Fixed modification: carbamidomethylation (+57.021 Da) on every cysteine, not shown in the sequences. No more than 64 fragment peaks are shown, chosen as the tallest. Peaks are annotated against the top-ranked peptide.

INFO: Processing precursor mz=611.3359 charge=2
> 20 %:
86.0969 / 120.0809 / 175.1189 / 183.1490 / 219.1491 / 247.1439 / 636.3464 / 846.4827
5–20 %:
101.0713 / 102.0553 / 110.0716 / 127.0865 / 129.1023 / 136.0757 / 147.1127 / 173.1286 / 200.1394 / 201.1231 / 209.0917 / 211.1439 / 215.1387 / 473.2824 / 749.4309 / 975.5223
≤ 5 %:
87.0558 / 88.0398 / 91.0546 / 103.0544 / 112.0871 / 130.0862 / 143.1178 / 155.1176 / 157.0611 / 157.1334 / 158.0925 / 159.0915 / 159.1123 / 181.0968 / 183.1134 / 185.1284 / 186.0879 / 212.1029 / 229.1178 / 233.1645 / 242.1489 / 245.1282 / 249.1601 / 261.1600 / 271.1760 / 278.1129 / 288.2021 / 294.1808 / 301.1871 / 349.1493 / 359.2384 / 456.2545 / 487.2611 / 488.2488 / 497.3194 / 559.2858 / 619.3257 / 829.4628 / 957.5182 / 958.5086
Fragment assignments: y1 at 175.12; y2 at 288.20; y3 at 359.24; y4 at 473.28; y5 at 636.35; y6 at 749.43; y7 at 846.48; y8 at 975.52; b2 at 247.14; y1-NH3 at 158.09; y2-NH3 at 271.18; y4-NH3 at 456.25; y5-NH3 at 619.33; y7-NH3 at 829.46; y8-H2O at 957.52; a2 at 219.15; internal AI-CO at 157.13; internal PI-CO at 183.15; internal AI at 185.13; internal NA at 186.09; internal VE-CO at 201.12; internal PI at 211.14; internal VE at 229.12; internal YN at 278.11; internal YNA at 349.15; internal PIYN at 488.25; internal PIYNA at 559.29; Imm-L/I at 86.10; Imm-N at 87.06; Imm-E at 102.06; Imm-R-NH3 at 112.09; Imm-F at 120.08; Imm-Y at 136.08
Candidate peptides:
1. FVEPIYNAIR (99%)
Modified residues: none
Chemical formula: C58H88N14O15
Calculated mass: 1220.6554 Da
Error: +1.5 ppm
Intensity explained: 78%
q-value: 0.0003
Neutral mass: 1220.657 Da

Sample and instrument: Digestion protease: trypsin. Fragmentation type: HCD.